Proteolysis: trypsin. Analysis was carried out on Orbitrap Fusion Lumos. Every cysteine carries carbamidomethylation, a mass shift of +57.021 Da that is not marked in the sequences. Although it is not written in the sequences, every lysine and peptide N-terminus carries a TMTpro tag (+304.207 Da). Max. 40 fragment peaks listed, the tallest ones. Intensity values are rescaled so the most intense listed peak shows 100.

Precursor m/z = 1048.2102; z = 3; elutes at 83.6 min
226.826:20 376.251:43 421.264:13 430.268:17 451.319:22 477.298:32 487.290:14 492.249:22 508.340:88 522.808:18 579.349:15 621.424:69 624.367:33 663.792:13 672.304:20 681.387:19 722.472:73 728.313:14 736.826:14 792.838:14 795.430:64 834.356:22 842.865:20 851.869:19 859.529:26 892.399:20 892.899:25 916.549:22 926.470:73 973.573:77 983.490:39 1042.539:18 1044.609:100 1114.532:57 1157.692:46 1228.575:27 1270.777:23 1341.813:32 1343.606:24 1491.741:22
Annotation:
ion	m/z
y1	451.319
y2	508.340
y3	621.424
y4	722.472
y5	859.529
y5 2+	430.268
y6	916.549
y7	973.573
y7 2+	487.290
y8	1044.609
y8 2+	522.808
y9	1157.692
y9 2+	579.349
y10	1270.777
y11	1341.813
b1	376.251
b2	477.298
b3	624.367
b4	681.387
b5	795.430
b6	926.470
b7	983.490
b8	1114.532
b9	1228.575
b10	1343.606
y5-H2O 2+	421.264
p-NH3 3+	1042.539
Putative peptide: ATFGNMGMNDEETVALIAGGHTLGK, 0.99
PTMs: only the fixed ones; Elemental formula: C123[13C]14H222N32[15N]4O43S2; Theoretical neutral mass: 3141.6084 Da; Mass error: +0.1 ppm; Bonds covered: 21 of 24; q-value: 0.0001